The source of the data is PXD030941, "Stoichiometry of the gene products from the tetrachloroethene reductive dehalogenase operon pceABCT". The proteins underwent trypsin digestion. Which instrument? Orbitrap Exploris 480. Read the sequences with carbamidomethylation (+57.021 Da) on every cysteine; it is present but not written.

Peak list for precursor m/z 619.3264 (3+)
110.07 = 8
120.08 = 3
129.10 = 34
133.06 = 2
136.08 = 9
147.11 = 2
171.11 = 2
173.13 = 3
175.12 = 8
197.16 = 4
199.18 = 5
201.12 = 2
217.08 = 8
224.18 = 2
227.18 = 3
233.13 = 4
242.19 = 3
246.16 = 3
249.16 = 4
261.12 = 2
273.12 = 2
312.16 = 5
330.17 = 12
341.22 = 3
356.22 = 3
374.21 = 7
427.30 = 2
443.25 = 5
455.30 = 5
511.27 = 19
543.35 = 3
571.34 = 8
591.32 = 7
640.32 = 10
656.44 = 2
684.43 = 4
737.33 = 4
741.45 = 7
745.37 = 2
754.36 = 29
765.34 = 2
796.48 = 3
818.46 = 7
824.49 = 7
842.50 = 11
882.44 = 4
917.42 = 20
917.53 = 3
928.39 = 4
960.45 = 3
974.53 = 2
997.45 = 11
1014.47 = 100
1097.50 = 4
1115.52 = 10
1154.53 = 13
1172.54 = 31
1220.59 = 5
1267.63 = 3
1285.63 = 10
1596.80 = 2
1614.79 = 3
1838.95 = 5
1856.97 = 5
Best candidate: KLSELIGTPYNEHQAR, near certain, 99%
Chemical formula: C81H130N24O26
Calculated monoisotopic mass: 1854.9588 Da
Mass error: -0.8 ppm
Explained intensity: 78%
Bonds covered: 12 of 15
Measured neutral mass: 1854.957 Da
Residues whose order the peaks leave open: K1-L2, S3-L5
Peaks accounted for:
- 1014.47: y8
- 1172.54: y10
- 754.36: y6
- 917.42: y7
- 511.27: y4
- 1154.53: y10-18
- 330.17: internal LSE
- 842.50: b8
- 997.45: y8-17
- 640.32: y5
- 1285.63: y11
- 1115.52: y9
- 136.08: immonium Y
- 110.07: immonium H
- 571.34: b5
- 175.12: y1
- 217.08: internal SE
- 824.49: b8-18
- 374.21: y3
- 741.45: b7
- 199.18: internal LI-28
- 312.16: internal LSE-18
- 443.25: internal LSEL
- 233.13: internal PY-28
- 684.43: b6
- 1097.50: y9-18
- 737.33: y6-17
- 242.19: b2
- 543.35: a5
- 227.18: internal LI
- 246.16: y2
- 173.13: internal LS-28
- 1614.79: y14
- 1267.63: y11-18
- 356.22: internal ELI
- 171.11: internal IG
- 224.18: b2-18
- 261.12: internal PY
- 201.12: internal LS
- 656.44: a6